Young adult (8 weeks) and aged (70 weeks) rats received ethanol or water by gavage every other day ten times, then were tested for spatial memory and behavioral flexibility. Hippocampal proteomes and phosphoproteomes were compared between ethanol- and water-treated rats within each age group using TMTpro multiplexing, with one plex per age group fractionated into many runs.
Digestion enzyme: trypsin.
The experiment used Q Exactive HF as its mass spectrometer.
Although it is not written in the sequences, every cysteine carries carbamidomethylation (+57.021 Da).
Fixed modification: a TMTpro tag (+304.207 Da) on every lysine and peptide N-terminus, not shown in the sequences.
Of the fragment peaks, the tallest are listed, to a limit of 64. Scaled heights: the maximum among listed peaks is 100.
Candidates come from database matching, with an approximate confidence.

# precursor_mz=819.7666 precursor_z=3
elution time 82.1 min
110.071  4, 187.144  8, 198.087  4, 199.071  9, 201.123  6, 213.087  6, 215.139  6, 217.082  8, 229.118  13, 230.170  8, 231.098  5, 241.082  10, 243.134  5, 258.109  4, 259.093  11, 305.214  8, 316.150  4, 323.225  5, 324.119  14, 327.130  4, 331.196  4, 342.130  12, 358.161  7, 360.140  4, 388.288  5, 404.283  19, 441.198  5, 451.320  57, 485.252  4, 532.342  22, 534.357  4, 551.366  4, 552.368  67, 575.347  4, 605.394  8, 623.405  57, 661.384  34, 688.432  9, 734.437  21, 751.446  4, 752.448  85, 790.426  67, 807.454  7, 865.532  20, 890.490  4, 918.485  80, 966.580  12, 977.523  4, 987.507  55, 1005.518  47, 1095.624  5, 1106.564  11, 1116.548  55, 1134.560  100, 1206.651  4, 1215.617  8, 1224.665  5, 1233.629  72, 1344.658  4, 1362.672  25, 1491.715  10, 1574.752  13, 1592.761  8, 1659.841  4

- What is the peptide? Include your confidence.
  VQEEQSEVEETIEATK - 0.99

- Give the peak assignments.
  [(451.320, "y1"), (552.368, "y2"), (623.405, "y3"), (752.448, "y4"), (865.532, "y5"), (966.580, "y6"), (1095.624, "y7"), (1224.665, "y8"), (404.283, "b1"), (532.342, "b2"), (661.384, "b3"), (790.426, "b4"), (918.485, "b5"), (1005.518, "b6"), (1134.560, "b7"), (1233.629, "b8"), (1362.672, "b9"), (1491.715, "b10"), (1592.761, "b11"), (534.357, "y2-H2O"), (605.394, "y3-H2O"), (734.437, "y4-H2O"), (1206.651, "y8-H2O"), (987.507, "b6-H2O"), (1116.548, "b7-H2O"), (1215.617, "b8-H2O"), (1344.658, "b9-H2O"), (1574.752, "b11-H2O"), (890.490, "a5"), (977.523, "a6"), (1106.564, "a7"), (187.144, "internal-TI-CO"), (199.071, "internal-SE-H2O"), (201.123, "internal-EV-CO"), (213.087, "internal-ET-H2O"), (215.139, "internal-TI"), (217.082, "internal-SE"), (229.118, "internal-EV"), (231.098, "internal-ET"), (241.082, "internal-EE-H2O"), (243.134, "internal-IE"), (258.109, "internal-QE"), (259.093, "internal-EE"), (316.150, "internal-SEV"), (342.130, "internal-EET-H2O"), (358.161, "internal-EVE"), (360.140, "internal-EET"), (305.214, "tag ion")]

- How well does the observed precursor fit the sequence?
  The calculated m/z equals 819.7666; accordingly, the error equals 0.0 ppm.

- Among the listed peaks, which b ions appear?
  b1, b2, b3, b4, b5, b6, b7, b8, b9, b10 and b11.